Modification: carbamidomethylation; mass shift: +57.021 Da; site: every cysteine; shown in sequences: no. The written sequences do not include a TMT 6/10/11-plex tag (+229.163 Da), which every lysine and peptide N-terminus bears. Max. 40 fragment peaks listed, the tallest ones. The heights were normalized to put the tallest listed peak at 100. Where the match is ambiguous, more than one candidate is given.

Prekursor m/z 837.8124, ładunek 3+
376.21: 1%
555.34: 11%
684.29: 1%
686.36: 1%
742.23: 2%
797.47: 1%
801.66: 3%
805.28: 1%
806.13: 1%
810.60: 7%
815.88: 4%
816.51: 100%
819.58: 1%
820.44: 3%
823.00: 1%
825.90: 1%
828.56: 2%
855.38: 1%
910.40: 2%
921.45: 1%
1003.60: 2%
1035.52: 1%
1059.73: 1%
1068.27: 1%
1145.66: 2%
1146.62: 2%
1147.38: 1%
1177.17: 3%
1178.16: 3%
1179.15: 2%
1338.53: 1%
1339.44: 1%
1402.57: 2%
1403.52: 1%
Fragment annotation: y6^2+ = 555.34 | y10^2+ = 801.66 | y3-H2O = 816.51 | b10 = 1402.57 | b10 M+1 = 1403.52
Putative peptide: VINQILTEM[Oxidation]DGMSTKK (0.95)
Formula: C100[13C]12H194N23[15N]3O33S2; Theoretical neutral mass: 2510.4057 Da; Error: +3.9 ppm; Backbone bonds with an ion: 2 of 15; From protein: Transitional endoplasmic reticulum ATPase (VCP, P55072); Residues: 600-615; Taxon: Homo sapiens; Measured neutral mass: 2510.415 Da; Order not fixed by the main ion series: V1-L6, T7-D10, G11-K16

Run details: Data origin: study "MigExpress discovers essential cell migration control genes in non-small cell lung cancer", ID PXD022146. The origin of the sample is Homo sapiens. For digestion, trypsin was used. Measured on Orbitrap Fusion Lumos (CID). MS2 resolution: low (0.5 m/z tolerance).